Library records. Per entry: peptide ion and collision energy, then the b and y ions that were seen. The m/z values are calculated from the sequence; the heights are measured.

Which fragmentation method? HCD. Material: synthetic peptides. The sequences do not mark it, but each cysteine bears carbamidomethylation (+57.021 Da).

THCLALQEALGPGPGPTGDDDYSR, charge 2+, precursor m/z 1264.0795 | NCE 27
175.1190,10.35[y(1)] 239.1139,25.07[b(2)] 262.1510,6.69[y(2)] 399.1445,24.07[b(3)]
425.2143,17.08[y(3)] 512.2286,23.06[b(4)] 540.2413,16.76[y(4)] 583.2657,30.64[b(5)]
655.2682,19.82[y(5)] 696.3497,37.30[b(6)] 824.4083,29.08[b(7)] 827.3166,7.86[y(7)]
953.4509,27.05[b(8)] 1024.4880,49.58[b(9)] 1082.4385,5.51[y(10)] 1137.5721,67.48[b(10)]
1145.0262,5.25[y(22)^2] 1179.4912,26.73[y(11)] 1194.5936,62.11[b(11)] 1236.5127,12.83[y(12)]
1333.5656,75.39[y(13)] 1348.6678,16.83[b(13)] 1390.5869,100.00[y(14)] 1503.6710,31.86[y(15)]
1574.7081,25.02[y(16)] 1703.7507,17.80[y(17)] 1831.8093,10.28[y(18)] 1944.8934,8.07[y(19)]

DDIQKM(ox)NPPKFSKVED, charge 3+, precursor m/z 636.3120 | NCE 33
134.0448,26.95[y(1)] 231.0612,61.52[b(2)] 263.0874,33.03[y(2)] 344.1452,49.34[b(3)]
362.1558,11.00[y(3)] 431.1922,9.80[b(7)^2] 472.2038,13.32[b(4)] 475.2531,14.56[y(8)^2]
479.7186,4.93[b(8)^2] 490.2508,13.17[y(4)] 523.7795,100.00[y(9)^2] 577.2828,24.22[y(5)]
580.8010,8.70[y(10)^2] 592.2924,33.01[b(10)^2] 600.2988,10.94[b(5)] 654.3187,26.25[y(11)^2]
665.8267,4.64[b(11)^2] 709.3427,12.23[b(12)^2] 718.3661,65.87[y(12)^2] 724.3512,34.01[y(6)]
747.3342,14.16[b(6)] 773.3901,43.26[b(13)^2] 782.3954,32.20[y(13)^2] 822.9243,22.46[b(14)^2]
838.9374,4.91[y(14)^2] 852.4462,16.66[y(7)] 861.3771,52.44[b(7)] 949.4989,33.91[y(8)]
958.4299,6.30[b(8)] 1046.5516,38.62[y(9)] 1160.5946,7.82[y(10)] 1307.6300,3.89[y(11)]

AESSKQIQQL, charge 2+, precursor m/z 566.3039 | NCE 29
132.1019,12.04[y(1)] 201.0870,100.00[b(2)] 260.1605,48.75[y(2)] 288.1190,11.89[b(3)]
316.1559,0.93[b(6)^2] 372.6980,4.08[b(7)^2] 375.1510,2.87[b(4)] 388.2191,11.06[y(3)]
436.7273,21.01[b(8)^2] 466.2640,2.99[y(8)^2] 500.7565,20.67[b(9)^2] 503.2460,9.75[b(5)]
530.7853,1.88[y(9)^2] 629.3617,3.20[y(5)] 631.3046,29.15[b(6)] 744.3887,51.86[b(7)]
757.4567,8.43[y(6)] 844.4887,12.81[y(7)] 872.4472,62.26[b(8)] 931.5208,59.72[y(8)]
1000.5058,8.44[b(9)] 1060.5634,0.83[y(9)]

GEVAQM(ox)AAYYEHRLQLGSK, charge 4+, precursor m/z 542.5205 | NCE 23
147.1128,1.19[y(1)] 187.0713,48.07[b(2)] 286.1397,18.15[b(3)] 357.1768,4.93[b(4)]
410.8912,1.07[y(10)^3] 465.2456,5.91[y(11)^3] 469.7802,2.01[y(8)^2] 485.2354,1.80[b(5)]
488.9247,1.40[y(12)^3] 512.6037,4.63[y(13)^3] 534.3015,3.20[y(9)^2] 561.6155,16.67[y(14)^3]
604.3017,39.33[y(15)^3] 615.8331,11.48[y(10)^2] 627.9807,95.61[y(16)^3] 632.2708,1.83[b(6)]
661.0035,100.00[y(17)^3] 697.3647,28.17[y(11)^2] 703.3079,1.64[b(7)] 732.8834,19.29[y(12)^2]
768.4019,25.44[y(13)^2] 841.9196,35.18[y(14)^2] 905.9489,5.91[y(15)^2] 941.4674,3.82[y(16)^2]

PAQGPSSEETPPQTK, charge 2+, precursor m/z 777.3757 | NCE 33
147.1128,15.08[y(1)] 169.0972,23.56[b(2)] 248.1605,16.05[y(2)] 297.1557,42.09[b(3)]
354.1772,15.50[b(4)] 473.2718,18.01[y(4)] 570.3246,100.00[y(5)] 671.3723,15.39[y(6)]
754.3366,9.17[b(8)] 800.4149,14.32[y(7)] 929.4575,9.99[y(8)] 984.4269,11.43[b(10)]
1200.5742,14.23[y(11)] 1257.5957,38.16[y(12)]

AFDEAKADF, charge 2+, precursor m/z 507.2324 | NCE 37
166.0863,59.86[y(1)] 219.1128,81.49[b(2)] 281.1132,17.57[y(2)] 334.1397,38.84[b(3)]
352.1503,4.31[y(3)] 463.1823,12.98[b(4)] 471.7138,0.79[y(8)^2] 480.2453,100.00[y(4)]
534.2195,2.59[b(5)] 551.2824,72.75[y(5)] 662.3144,22.42[b(6)] 680.3250,29.08[y(6)]
733.3515,4.06[b(7)] 795.3519,57.76[y(7)] 848.3785,4.86[b(8)] 942.4203,3.09[y(8)]

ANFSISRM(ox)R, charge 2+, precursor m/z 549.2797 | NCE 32
175.1190,46.19[y(1)] 186.0873,100.00[b(2)] 322.1544,5.80[y(2)] 333.1557,27.78[b(3)]
339.6894,3.86[y(5)^2] 383.2054,5.33[y(6)^2] 388.7061,3.11[b(7)^2] 420.1878,15.62[b(4)]
456.7396,13.62[y(7)^2] 478.2555,5.81[y(3)] 513.7611,11.60[y(8)^2] 533.2719,4.05[b(5)]
565.2875,4.18[y(4)] 765.4036,6.65[y(6)] 776.4050,34.62[b(7)] 912.4720,3.54[y(7)]
923.4404,6.52[b(8)]

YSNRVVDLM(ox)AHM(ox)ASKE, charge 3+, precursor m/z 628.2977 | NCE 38
148.0604,60.55[y(1)] 251.1026,5.15[b(2)] 261.1270,5.03[b(4)^2] 276.1554,20.89[y(2)]
310.6612,2.68[b(5)^2] 359.6631,7.28[y(6)^2] 363.1874,11.90[y(3)] 395.1816,4.16[y(7)^2]
417.7089,12.81[b(7)^2] 434.2245,12.63[y(4)] 474.2509,4.56[b(8)^2] 521.2466,14.61[b(4)]
547.7686,3.54[b(9)^2] 581.2599,11.29[y(5)] 583.2872,2.96[b(10)^2] 620.3151,25.61[b(5)]
651.8166,21.13[b(11)^2] 681.8232,2.09[y(12)^2] 718.3188,7.51[y(6)] 719.3835,10.49[b(6)]
725.3343,17.14[b(12)^2] 760.8528,3.13[b(13)^2] 789.3560,5.69[y(7)] 834.4105,100.00[b(7)]
860.4113,1.80[y(15)^2] 947.4945,24.67[b(8)] 1094.5299,6.79[b(9)] 1165.5670,15.93[b(10)]